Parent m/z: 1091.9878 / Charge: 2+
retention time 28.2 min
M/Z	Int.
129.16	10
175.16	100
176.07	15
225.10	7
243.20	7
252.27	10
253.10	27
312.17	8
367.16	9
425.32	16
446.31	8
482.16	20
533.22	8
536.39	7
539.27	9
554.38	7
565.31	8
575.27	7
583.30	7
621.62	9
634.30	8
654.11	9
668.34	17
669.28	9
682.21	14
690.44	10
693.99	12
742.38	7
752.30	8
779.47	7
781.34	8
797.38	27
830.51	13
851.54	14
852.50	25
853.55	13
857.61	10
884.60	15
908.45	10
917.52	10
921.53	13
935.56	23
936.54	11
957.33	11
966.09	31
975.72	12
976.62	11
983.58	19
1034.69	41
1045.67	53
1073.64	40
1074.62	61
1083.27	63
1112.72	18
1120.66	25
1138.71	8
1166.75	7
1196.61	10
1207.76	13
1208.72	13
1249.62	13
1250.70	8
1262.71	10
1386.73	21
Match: DHNDTVDHEHMALNEIHR - very strong, 99%
Mods: none
Molecular formula: C89H135N31O32S
Calculated mass: 2181.9610 Da
Mass error: +0.0 ppm
Share of listed intensity explained: 55%
Backbone bonds with an ion: 17 of 17
Precursor neutral mass: 2181.961 Da
Order not fixed by the main ion series: none
Peak identities: y1 at 175.16 | p-H2O²⁺ at 1083.27 | y17²⁺ at 1034.69 | y16²⁺ at 966.09 | b7 at 797.38 | b2 at 253.10 | y7 at 852.50 | y9 at 1120.66 | y11 at 1386.73 | b4 at 482.16 | y8 at 983.58 | y5 at 668.34 | y3 at 425.32 | b6 at 682.21 | y14²⁺ at 851.54 | y10 at 1249.62 | y7 isotope at 853.55 | y11²⁺ at 693.99 | b8-NH3 at 917.52 | b3 at 367.16 | y5 isotope at 669.28 | y6 at 781.34 | y10 isotope at 1250.70 | b5-H2O at 565.31 | y2 at 312.17 | b7-H2O at 779.47 | b5 at 583.30 | y12-H2O²⁺ at 742.38 | a2 at 225.10 | y4-H2O at 536.39 | y4 at 554.38

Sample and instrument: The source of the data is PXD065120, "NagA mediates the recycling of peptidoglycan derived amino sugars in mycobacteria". The sample originates from Mycolicibacterium smegmatis. Sample details: material: whole cells; medium: Middlebrook 7H9; time: mid-exponential phase (OD600 0.8); genotype: wild type. enzyme=trypsin. Analysis was carried out on Orbitrap Fusion. The fragment scans are low resolution (about ±0.5 m/z).